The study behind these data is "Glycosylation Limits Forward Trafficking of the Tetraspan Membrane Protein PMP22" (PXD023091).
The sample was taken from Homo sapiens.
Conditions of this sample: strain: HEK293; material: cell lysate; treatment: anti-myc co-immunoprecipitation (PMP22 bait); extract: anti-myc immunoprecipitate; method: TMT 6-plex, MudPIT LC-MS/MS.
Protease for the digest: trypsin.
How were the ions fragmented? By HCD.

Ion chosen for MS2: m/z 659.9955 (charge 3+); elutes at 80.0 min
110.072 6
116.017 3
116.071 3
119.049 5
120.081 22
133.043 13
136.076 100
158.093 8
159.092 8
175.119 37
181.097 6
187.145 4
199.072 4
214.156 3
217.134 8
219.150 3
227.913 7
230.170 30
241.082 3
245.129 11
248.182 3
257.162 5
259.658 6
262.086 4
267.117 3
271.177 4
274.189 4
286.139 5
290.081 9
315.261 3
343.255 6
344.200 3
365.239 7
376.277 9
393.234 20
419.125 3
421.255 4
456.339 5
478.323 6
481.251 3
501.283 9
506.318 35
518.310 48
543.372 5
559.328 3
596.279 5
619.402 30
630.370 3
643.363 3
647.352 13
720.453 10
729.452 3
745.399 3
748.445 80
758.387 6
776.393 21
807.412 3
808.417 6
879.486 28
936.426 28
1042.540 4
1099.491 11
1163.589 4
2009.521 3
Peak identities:
ion	m/z
y1	175.119
y2	274.189
y3	421.255
y4	518.310
y4^2	259.658
y5	647.352
y6	776.393
y7	936.426
y8	1099.491
b1	393.234
b2	506.318
b3	619.402
b4	748.445
b5	879.486
b6	1042.540
y1-NH3	158.093
y2-NH3	257.162
y4-NH3	501.283
y6-H2O	758.387
a1	365.239
a2	478.323
a4	720.453
internal PF-CO	217.134
internal PF	245.129
internal C[Carbamidomethyl]E-CO	262.086
internal C[Carbamidomethyl]E	290.081
internal PFV	344.200
internal C[Carbamidomethyl]EE	419.125
Imm-F	120.081
Imm-C(cam)	133.043
Imm-Y	136.076
tag ion	230.170
Sequences that fit: {"[TMT6plex]-YILEMYC[Carbamidomethyl]EEPFVR": "99%"}
Modifications: a TMT 6/10/11-plex tag on the N-terminus and carbamidomethylation on C7 | Theoretical neutral mass: 1976.9579 Da | Precursor mass error: +3.4 ppm | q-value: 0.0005 | Protein: Pseudouridylate synthase 1 homolog (PUS1, Q9Y606) | Taxon: Homo sapiens | Neutral mass: 1976.965 Da